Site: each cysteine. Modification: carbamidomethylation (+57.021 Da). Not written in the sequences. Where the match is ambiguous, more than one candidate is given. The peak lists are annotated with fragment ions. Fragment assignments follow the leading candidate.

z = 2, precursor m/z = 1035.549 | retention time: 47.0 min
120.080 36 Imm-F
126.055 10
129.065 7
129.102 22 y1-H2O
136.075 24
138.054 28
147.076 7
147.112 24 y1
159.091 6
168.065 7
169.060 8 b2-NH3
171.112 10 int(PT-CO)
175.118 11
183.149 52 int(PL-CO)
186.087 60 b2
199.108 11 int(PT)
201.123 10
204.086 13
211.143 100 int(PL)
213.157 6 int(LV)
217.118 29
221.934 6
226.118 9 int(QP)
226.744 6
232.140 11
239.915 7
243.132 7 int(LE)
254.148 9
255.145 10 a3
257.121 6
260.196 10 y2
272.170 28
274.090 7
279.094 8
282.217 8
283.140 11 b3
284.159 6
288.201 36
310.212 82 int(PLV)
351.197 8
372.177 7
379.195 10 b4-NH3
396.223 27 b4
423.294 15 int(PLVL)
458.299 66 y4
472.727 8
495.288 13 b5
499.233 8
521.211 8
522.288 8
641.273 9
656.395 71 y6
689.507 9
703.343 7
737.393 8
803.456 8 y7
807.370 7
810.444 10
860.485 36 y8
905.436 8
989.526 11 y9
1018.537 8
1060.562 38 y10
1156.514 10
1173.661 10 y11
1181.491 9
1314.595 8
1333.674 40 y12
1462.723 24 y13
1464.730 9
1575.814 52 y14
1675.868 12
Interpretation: GQPLVLECIAEGFPTPTIK
Certainty: very strong
Other candidates: n/a
Modified residues: only the fixed ones
Monoisotopic mass: 2069.0867 Da
Matched intensity: 66%
From protein: Neural cell adhesion molecule L1 (L1CAM, P32004)
Residues: 257-275

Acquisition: Material from Homo sapiens was analysed. Fragmentation | HCD.